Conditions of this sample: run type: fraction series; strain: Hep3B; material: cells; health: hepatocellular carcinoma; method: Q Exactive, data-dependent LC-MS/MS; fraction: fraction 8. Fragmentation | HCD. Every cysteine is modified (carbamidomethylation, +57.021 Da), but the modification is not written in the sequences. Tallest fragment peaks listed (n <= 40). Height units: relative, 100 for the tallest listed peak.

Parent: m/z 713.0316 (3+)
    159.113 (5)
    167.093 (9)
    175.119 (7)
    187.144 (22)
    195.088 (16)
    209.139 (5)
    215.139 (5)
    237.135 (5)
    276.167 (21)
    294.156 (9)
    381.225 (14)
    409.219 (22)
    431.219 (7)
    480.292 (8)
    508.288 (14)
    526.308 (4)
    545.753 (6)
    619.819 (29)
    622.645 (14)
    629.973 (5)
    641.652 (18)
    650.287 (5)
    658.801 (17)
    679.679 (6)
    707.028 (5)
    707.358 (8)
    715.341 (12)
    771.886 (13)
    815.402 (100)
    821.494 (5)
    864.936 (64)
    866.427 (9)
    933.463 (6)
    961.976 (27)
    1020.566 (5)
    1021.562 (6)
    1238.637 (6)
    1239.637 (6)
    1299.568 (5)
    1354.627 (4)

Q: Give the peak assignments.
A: {"175.119": "y1 +R", "276.167": "y2 +T", "431.219": "y6^2", "545.753": "y8^2 +ND", "658.801": "y10^2 +PE", "715.341": "y11^2 +L", "771.886": "y12^2 +L", "815.402": "y13^2 +S", "864.936": "y14^2 +V", "933.463": "y15^2 +H", "622.645": "y15^3", "961.976": "y16^2 +G", "641.652": "y16^3", "215.139": "b2 +TL", "409.219": "b4 +GH", "508.288": "b5 +V", "821.494": "b8 +SLL", "1299.568": "y10-NH3", "650.287": "y10-NH3^2", "187.144": "a2", "381.225": "a4", "480.292": "a5", "707.028": "precursor-H2O^3", "707.358": "precursor-NH3^3", "167.093": "GH-CO internal", "195.088": "GH internal", "209.139": "HV-CO internal", "237.135": "HV internal", "294.156": "GHV internal"}

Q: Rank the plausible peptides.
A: TLGHVSLLPENDRWNETR (confidence 0.99)